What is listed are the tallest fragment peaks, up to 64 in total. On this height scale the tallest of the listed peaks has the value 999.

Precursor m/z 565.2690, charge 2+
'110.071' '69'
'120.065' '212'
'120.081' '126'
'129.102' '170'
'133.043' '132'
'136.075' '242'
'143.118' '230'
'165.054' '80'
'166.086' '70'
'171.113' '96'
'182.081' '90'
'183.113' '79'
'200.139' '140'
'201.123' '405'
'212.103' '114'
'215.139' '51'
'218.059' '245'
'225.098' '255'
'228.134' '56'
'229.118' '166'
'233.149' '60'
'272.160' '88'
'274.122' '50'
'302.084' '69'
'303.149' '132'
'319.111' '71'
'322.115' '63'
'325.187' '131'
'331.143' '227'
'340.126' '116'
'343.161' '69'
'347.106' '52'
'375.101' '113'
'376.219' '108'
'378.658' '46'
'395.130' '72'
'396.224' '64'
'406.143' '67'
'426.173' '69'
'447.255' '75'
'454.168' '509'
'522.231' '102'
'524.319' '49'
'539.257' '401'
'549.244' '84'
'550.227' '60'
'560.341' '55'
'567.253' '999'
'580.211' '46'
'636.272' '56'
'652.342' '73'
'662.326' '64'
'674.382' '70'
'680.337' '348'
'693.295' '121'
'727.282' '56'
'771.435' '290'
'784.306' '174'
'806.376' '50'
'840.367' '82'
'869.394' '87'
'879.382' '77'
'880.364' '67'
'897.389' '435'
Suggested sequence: SHDNIIC(cam)GIT
Estimated confidence: 99%
Alternative assignments: none
Molecular formula: C46H76N14O17S
Error: +0.1 ppm
Share of listed intensity explained: 51%
Protein match: Guanine nucleotide-binding protein subunit beta-1 (gpb-1, P17343)
Residues: 265-274
Protein's organism: Caenorhabditis elegans
Measured neutral mass: 1128.523 Da
Specificity: one end was not made by the enzyme
Annotated peaks: 110.071 [imm. H] | 120.065 [y1] | 133.043 [imm. C(cam)] | 215.139 [y2-H2O] | 225.098 [b2] | 233.149 [y2] | 272.160 [y3-H2O] | 322.115 [b3-H2O] | 331.143 [internal-IC(cam)G] | 340.126 [b3] | 343.161 [internal-DNI] | 426.173 [a4] | 454.168 [b4] | 539.257 [a5] | 549.244 [b5-H2O] | 550.227 [b5-NH3] | 567.253 [b5] | 652.342 [a6] | 662.326 [b6-H2O] | 680.337 [b6] | 840.367 [b7] | 869.394 [a8] | 879.382 [b8-H2O] | 880.364 [b8-NH3] | 897.389 [b8]

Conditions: Taxonomy: Caenorhabditis elegans. Experimental condition: strain: syp-4::ha(ie29); gfp::cosa-1(meIs8); genotype: HA-tagged SYP-4, GFP-tagged COSA-1; material: meiotic nuclei from germline; time: young adult (48 hours after L1); medium: peptone-enriched nematode growth medium with E. coli OP50; treatment: bait: anti-HA antibody (SYP-4::HA); extract: anti-HA immunoprecipitation, in-gel digestion. The proteins had been digested by chymotrypsin.